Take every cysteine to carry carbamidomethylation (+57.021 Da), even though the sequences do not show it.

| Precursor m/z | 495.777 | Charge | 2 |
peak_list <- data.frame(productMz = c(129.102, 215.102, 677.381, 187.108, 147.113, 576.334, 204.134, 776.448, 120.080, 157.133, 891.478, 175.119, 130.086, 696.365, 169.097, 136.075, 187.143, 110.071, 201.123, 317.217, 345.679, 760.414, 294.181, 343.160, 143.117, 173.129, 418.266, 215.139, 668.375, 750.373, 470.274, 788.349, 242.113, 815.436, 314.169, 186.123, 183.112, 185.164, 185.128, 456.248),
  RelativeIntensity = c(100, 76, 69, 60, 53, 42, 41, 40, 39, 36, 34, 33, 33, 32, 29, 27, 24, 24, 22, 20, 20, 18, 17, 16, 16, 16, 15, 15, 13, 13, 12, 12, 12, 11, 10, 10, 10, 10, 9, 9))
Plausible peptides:
#1 VDVTGTTIGK (99%)
PTMs: none
Chemical formula: C42H75N11O16
Calculated mass: 989.5393 Da
Share of listed intensity explained: 63%
Backbone bonds with an ion: 8 of 9
Matched peaks:
| m/z | ion |
|---|---|
| 129.102 | y1-H2O |
| 130.086 | y1-NH3 |
| 147.113 | y1 |
| 173.129 | int VT-CO |
| 183.112 | int VT-H2O |
| 186.123 | y2-H2O |
| 187.108 | a2 |
| 187.143 | int TI-CO |
| 201.123 | int VT |
| 204.134 | y2 |
| 215.102 | b2 |
| 215.139 | int TI |
| 314.169 | b3 |
| 317.217 | y3 |
| 418.266 | y4 |
| 576.334 | y6 |
| 677.381 | y7 |
| 776.448 | y8 |
| 891.478 | y9 |

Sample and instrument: The sample: organism: human gut metagenome; material: feces (ex vivo cultured gut microbiota). Proteins were subjected to digestion with trypsin. Mass spectrometer: Orbitrap Exploris 480. Fragmentation method: HCD.